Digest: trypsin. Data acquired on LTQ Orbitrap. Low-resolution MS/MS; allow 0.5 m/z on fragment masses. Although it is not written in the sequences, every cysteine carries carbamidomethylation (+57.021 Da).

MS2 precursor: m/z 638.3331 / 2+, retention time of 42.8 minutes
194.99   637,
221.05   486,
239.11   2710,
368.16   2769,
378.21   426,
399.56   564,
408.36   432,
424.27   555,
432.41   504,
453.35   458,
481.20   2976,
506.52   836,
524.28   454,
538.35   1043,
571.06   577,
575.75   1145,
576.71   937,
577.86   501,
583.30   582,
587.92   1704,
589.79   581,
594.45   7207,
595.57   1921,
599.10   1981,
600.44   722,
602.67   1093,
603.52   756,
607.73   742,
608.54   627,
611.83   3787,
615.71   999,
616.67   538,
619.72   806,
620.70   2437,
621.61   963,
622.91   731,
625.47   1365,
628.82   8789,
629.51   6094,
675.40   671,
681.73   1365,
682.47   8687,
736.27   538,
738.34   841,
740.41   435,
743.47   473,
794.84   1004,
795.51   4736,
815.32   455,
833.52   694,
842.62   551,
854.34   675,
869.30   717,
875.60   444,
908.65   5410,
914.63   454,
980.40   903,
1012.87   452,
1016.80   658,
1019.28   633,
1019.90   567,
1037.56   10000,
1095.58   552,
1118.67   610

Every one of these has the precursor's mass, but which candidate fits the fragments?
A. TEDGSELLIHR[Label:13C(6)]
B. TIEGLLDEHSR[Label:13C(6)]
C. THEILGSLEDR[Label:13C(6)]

The peptide is THEILGSLEDR[Label:13C(6)] (C).

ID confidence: very strong, 99%
Matched peaks: {"b2-18": 221.05, "b2": 239.11, "b3": 368.16, "y3-17": 408.36, "a4": 453.35, "b4": 481.20, "y4": 538.35, "y10^2+": 587.92, "b5": 594.45, "b5 iso1": 595.57, "y5": 625.47, "p-18^2+": 629.51, "y6": 682.47, "b7": 738.34, "y7": 795.51, "b8-18": 833.52, "y8": 908.65, "b9": 980.40, "y9": 1037.56, "b10": 1095.58}